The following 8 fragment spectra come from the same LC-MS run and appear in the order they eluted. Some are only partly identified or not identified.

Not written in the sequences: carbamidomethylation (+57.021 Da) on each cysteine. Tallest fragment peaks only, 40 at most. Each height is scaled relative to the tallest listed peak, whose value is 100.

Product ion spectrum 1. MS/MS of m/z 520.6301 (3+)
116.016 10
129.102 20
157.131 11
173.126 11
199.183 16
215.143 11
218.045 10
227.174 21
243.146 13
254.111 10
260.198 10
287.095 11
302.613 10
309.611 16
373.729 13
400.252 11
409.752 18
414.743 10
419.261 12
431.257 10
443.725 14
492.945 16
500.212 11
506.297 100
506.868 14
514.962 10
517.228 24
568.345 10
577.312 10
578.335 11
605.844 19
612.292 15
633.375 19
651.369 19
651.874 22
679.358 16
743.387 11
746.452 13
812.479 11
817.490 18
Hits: {"[+43.0058]-SKEEILAINKPFK": "30%", "SK[+43.0058]EEILAINKPFK": "5%", "anything else": "65%"}
Localization is not certain.
Peak annotations for the leading candidate:
129.10 y1-H2O
373.73 y6^2
514.96 prec-NH3^3
517.23 b4
578.34 y10-NH3^2
612.29 b5-H2O
633.38 y5
651.37 y11^2
651.87 y11^2 iso1
743.39 b6
746.45 y6
817.49 y7

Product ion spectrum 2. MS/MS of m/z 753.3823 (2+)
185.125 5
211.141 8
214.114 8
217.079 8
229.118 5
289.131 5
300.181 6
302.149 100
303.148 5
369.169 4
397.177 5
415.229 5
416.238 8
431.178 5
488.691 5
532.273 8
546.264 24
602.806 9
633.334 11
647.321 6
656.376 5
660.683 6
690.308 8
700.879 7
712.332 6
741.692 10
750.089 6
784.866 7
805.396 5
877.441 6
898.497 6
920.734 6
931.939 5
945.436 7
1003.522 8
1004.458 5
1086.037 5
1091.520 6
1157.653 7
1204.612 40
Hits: {"HEPIGVCGQIIPW": "50%", "anything else": "50%"}
Peak annotations:
211.14 int. PI
302.15 y2
415.23 y3
546.26 b10^2
602.81 b11^2
633.33 b6
656.38 y5
1091.52 b10
1204.61 b11

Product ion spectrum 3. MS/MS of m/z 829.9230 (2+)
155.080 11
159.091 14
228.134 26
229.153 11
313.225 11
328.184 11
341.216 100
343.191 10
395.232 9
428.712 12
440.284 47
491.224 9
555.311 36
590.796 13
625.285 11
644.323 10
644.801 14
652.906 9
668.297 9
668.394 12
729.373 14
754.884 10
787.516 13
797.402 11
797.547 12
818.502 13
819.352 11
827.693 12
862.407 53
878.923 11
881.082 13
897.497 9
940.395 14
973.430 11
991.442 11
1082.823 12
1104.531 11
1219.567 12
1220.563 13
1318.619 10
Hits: {"[+43.0058]-AILVDLEPGTMDSVR": "40%", "anything else": "60%"}
Peak annotations:
155.08 int. PG
228.13 b2
313.23 a3
328.18 int. LVD
341.22 b3
440.28 b4
555.31 b5
668.39 b6
862.41 y8
973.43 y9-H2O
991.44 y9
1104.53 y10
1219.57 y11
1220.56 y11 iso1
1318.62 y12

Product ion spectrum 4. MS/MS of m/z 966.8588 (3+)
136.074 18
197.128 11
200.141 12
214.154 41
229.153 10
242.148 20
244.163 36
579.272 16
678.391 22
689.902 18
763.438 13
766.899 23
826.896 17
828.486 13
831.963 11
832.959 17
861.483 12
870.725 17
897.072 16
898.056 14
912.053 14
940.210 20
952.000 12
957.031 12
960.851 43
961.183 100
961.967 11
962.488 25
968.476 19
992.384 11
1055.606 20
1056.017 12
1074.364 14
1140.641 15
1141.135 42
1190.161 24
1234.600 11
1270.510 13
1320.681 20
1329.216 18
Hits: {"QLDYVDLYLIHFPVSVKPGEEVIPK": "90%"}
Peak annotations:
136.07 imm Y
197.13 int. PV
214.15 a2
242.15 b2
244.16 y2
689.90 y13^2
763.44 y14^2
831.96 y15^2
952.00 b16^2
960.85 prec-H2O^3
961.18 prec-NH3^3
1140.64 y20^2
1190.16 y21^2
1320.68 y23-NH3^2
1329.22 y23^2

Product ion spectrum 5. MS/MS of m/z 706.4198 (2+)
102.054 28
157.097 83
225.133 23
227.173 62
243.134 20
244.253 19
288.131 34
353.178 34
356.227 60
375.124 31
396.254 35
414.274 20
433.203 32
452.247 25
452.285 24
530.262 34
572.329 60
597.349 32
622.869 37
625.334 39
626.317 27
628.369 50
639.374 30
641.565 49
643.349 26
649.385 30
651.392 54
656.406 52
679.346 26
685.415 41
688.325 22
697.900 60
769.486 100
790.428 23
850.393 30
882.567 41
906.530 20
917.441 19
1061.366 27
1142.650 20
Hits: {"[+43.0058]-LLEMILNKPGLK": "80%", "anything else": "20%"}
Peak annotations:
102.05 imm E
157.10 b1
356.23 int. LNK
414.27 y4
530.26 b4
625.33 b5-H2O
628.37 y11^2
639.37 y6-NH3
643.35 b5
656.41 y6
697.90 prec-NH3^2
769.49 y7
882.57 y8
1142.65 y10

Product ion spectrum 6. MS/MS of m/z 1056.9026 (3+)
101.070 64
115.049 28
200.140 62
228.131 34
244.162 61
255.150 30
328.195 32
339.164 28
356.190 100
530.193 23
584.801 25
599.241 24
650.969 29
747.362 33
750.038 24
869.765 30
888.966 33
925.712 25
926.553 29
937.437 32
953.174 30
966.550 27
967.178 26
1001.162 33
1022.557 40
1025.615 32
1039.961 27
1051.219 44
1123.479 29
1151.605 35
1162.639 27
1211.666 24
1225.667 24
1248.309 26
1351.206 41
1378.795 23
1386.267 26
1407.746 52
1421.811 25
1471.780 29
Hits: {"NLQLDYVDLYLIHFPVSVK[+43.0058]PGEEVIPK": "30%", "anything else": "70%"}
Peak annotations:
101.07 imm Q
200.14 a2
228.13 b2
244.16 y2
328.20 a3
339.16 b3-NH3
356.19 b3
747.36 b6
966.55 y17^2
1022.56 y9-NH3
1051.22 prec-NH3^3
1211.67 y21^2
1225.67 y11
1421.81 y13

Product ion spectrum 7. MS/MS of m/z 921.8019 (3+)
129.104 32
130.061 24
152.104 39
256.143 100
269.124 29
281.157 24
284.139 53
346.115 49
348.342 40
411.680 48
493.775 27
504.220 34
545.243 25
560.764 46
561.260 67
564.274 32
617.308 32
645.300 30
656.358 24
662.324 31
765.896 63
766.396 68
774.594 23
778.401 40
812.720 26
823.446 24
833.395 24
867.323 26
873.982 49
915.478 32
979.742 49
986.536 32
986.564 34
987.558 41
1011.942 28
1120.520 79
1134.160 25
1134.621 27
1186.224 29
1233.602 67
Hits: {"[+43.0058]-HEPVGVCGQIIPWNFPLLMQAWK": "35%", "anything else": "65%"}
Peak annotations:
346.12 int. CGQ
411.68 b7^2
493.78 y8^2
504.22 b9^2
545.24 b5-H2O
560.76 b10^2
617.31 b11^2
662.32 b6
765.90 y12^2
766.40 y12^2 iso1
986.54 y8
1120.52 b10
1233.60 b11

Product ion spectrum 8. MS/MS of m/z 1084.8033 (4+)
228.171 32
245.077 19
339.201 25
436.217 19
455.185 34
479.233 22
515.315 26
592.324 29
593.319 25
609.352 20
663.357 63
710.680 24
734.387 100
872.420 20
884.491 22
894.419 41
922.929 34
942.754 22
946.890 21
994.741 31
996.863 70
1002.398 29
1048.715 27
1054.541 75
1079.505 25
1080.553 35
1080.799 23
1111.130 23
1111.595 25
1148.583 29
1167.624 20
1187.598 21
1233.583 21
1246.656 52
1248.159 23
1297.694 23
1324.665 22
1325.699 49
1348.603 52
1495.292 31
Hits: no peptide assigned

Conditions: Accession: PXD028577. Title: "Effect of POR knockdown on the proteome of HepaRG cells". The sample was obtained from Homo sapiens. Proteomic effects of CRISPR/Cas9-mediated POR knockdown in the human hepatic cell line HepaRG were studied. Two independent POR knockdown lines were compared with a vector control line using label-free LC-MS/MS, with three biological replicates each. Enzyme: trypsin. The spectra were recorded on 6550 iFunnel Q-TOF LC/MS.